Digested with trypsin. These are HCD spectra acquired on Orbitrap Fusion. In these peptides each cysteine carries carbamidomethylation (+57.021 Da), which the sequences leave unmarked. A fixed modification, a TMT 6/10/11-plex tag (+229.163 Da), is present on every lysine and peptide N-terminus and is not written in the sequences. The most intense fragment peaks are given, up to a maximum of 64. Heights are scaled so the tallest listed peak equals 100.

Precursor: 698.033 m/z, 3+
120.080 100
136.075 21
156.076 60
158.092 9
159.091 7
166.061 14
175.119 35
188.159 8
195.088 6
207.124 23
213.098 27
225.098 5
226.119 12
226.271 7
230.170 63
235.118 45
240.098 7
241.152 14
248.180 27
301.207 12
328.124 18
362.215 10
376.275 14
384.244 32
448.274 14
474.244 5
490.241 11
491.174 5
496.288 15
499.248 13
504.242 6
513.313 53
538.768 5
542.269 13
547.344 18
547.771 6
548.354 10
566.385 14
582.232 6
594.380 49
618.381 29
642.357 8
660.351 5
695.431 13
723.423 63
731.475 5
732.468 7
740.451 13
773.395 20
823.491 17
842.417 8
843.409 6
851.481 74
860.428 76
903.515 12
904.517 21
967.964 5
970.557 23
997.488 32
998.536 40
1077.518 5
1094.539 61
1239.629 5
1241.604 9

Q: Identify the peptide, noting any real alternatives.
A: PGPLEQFPHSMEPQLR
P(correct): 0.99

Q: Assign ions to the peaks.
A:
imm(F): 120.080
y1-NH3: 158.092
y1: 175.119
PH-CO internal: 207.124
HS internal: 225.098
PQ internal: 226.119
intact tag: 230.170
PH internal: 235.118
b2: 384.244
y8-H2O^2: 490.241
y4-NH3: 496.288
y8^2: 499.248
y4: 513.313
y9-H2O^2: 538.768
y9^2: 547.771
a4: 566.385
PHSME internal: 582.232
b4: 594.380
y5: 642.357
b10^2: 660.351
a5: 695.431
b5: 723.423
y6: 773.395
a6: 823.491
y7-H2O: 842.417
y7-NH3: 843.409
b6: 851.481
y7: 860.428
y8: 997.488
y9-NH3: 1077.518
y9: 1094.539
y10: 1241.604

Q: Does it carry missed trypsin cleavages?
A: No, none.

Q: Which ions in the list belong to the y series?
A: y1, y4, y5, y6, y7, y8, y9 and y10.

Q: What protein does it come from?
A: mRNA turnover protein 4 homolog (MRTO4, Q9UKD2), residues 139 to 154.